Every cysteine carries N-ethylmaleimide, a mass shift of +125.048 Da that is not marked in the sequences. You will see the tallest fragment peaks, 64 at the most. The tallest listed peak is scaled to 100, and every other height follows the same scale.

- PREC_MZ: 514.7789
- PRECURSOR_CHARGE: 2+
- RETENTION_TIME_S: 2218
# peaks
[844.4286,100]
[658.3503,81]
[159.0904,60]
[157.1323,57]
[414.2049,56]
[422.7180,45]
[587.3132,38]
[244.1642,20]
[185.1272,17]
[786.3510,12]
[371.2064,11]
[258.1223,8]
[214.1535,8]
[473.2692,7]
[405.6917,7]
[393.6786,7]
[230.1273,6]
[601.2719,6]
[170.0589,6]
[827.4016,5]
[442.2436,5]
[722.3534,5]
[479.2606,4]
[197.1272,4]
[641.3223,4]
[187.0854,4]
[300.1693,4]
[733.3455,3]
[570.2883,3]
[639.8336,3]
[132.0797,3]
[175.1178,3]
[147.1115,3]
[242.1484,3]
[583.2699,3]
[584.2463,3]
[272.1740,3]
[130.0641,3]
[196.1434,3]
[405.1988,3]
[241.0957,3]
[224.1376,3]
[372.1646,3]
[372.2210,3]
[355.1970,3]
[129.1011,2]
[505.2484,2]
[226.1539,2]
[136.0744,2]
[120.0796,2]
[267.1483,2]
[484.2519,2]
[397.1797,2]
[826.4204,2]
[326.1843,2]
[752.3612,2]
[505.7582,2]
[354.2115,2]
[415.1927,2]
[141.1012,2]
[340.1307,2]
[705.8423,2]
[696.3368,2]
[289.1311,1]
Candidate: ALWANTQPK
Reliability: very high
PTMs: none | Error: -1.8 ppm | Explained intensity: 82% | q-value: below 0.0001 | Neutral mass: 1027.543 Da | Stretches of unproven order: none
Peak annotations:
y1-H2O: 129.1011
y1: 147.1115
a2: 157.1323
imm. W: 159.0904
b2: 185.1272
y2-H2O: 226.1539
int(WA-CO): 230.1273
y2: 244.1642
int(WA): 258.1223
int(LW-CO): 272.1740
int(LW): 300.1693
y3-H2O: 354.2115
y3-NH3: 355.1970
b3: 371.2064
int(WAN): 372.1646
y3: 372.2210
y7-NH3++: 414.2049
int(ANTQ): 415.1927
y7++: 422.7180
b4: 442.2436
y4: 473.2692
y8++: 479.2606
y5-NH3: 570.2883
y5: 587.3132
y6-NH3: 641.3223
y6: 658.3503
y7-H2O: 826.4204
y7-NH3: 827.4016
y7: 844.4286

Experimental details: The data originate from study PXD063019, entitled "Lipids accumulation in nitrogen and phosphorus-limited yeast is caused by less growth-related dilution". Species listed for the study: Yarrowia lipolytica and Rhodotorula toruloides. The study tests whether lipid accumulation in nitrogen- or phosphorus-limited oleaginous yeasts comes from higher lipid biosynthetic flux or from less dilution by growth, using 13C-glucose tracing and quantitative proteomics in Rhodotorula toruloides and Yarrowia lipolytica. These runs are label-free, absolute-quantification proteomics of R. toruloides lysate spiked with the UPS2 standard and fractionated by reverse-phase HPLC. The proteins underwent trypsin digestion. Fragmentation | HCD.